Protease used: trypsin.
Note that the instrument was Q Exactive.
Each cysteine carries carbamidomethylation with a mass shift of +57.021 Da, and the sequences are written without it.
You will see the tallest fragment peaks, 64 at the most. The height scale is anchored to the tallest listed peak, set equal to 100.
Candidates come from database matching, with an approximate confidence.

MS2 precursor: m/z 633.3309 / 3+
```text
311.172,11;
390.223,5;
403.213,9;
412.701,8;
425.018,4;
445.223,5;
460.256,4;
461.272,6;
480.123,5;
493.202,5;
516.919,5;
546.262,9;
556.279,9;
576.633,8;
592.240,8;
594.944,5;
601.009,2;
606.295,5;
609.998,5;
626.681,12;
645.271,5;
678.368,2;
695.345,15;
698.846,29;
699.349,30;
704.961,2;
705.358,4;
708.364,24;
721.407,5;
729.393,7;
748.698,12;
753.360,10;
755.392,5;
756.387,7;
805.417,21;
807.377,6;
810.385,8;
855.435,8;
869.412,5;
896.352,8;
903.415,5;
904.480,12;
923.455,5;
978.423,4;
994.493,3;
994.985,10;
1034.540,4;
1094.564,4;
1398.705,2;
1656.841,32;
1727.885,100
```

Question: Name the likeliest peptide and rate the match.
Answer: {"AVAFLPEHEVPSFAEVR": 0.99}

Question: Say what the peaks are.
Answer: 311.172 y5²⁺ | 403.213 y7²⁺ | 493.202 internal PEHE | 576.633 y15³⁺ | 698.846 y12²⁺ | 699.349 y12²⁺+i | 708.364 y6 | 755.392 y13²⁺ | 805.417 y7 | 855.435 y15-H2O²⁺ | 904.480 y8 | 994.493 b9 | 1656.841 y14 | 1727.885 y15